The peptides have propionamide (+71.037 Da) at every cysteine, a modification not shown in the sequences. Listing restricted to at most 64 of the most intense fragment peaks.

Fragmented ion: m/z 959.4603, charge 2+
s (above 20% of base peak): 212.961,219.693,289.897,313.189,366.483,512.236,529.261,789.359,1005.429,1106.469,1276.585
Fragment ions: y7 (789.36), y9 (1005.43), y10 (1106.47), y12 (1276.59), b3 (313.19), b5 (529.26), b5-NH3 (512.24)
Peptide call: QALDTLGLTSETTGCLSH (0.90)
Formula: C79H132N22O31S; Theoretical neutral mass: 1916.9150 Da; Mass error: -4.6 ppm; Peptide ends: one end was not made by the enzyme

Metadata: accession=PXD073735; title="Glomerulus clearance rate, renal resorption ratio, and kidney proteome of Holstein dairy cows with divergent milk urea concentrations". Sample organism: Bos taurus. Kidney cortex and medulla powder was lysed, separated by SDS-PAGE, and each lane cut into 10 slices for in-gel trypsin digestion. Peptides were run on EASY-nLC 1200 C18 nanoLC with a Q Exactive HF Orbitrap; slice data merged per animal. Sample conditions: strain: German Holstein; material: kidney cortex and medulla; medium: total mixed ration, 15% crude protein. The proteins underwent trypsin digestion. Source instrument: Q Exactive HF.